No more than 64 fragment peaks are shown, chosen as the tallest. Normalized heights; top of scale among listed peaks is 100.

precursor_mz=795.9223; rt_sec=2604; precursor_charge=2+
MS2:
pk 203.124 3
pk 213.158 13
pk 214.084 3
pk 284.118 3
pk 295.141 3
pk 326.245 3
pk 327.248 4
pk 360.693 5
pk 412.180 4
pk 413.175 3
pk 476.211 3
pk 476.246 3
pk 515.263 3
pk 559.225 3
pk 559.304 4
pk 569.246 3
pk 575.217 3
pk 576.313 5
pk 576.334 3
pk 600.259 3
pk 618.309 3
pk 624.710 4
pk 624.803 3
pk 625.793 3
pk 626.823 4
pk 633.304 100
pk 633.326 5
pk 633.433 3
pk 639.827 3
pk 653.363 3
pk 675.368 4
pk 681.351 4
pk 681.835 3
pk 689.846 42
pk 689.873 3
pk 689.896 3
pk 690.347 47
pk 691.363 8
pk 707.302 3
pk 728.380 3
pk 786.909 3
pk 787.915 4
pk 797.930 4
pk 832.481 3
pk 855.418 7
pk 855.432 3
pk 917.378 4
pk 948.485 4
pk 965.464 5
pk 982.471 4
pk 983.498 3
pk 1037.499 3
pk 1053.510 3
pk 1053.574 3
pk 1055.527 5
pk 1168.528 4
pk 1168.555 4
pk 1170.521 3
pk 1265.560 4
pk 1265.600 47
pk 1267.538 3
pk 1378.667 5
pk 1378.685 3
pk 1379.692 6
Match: LVLPDAQYDNITTK [almost certain, 99%]
Modified residues: none; Elemental formula: C71H115N17O24; Cleavages seen: 7 of 13; From protein: CheW-like domain-containing protein (NEF87_000979, A0ABY6HMF5); Precursor neutral mass: 1589.830 Da; Order not fixed by the main ion series: L1-V2, Q7-Y8, N10-K14
Annotated peaks:
b2	213.158
b3	326.245
internal PDAQ	412.180
y5-NH3	559.304
y5	576.334
y11++	633.304
y12++	689.846
y12++ M+1	690.347
y6	691.363
precursor-H2O++	786.909
y8-NH3	965.464
y8	982.471
y9	1053.510
y10	1168.555
y11	1265.600
y12	1378.685

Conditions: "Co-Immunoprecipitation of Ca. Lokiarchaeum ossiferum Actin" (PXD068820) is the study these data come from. Sample species: Candidatus Lokiarchaeum ossiferum. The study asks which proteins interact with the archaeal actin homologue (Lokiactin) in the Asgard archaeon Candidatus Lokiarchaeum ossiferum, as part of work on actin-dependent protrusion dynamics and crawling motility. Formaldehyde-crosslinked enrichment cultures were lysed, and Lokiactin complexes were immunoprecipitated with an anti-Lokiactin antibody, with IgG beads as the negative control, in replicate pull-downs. Recorded for this sample: material: formaldehyde-crosslinked cell lysate; treatment: IgG beads (control); extract: immunoprecipitation, on-bead digest. Proteins were subjected to digestion with trypsin. The measurements were made on timsTOF HT.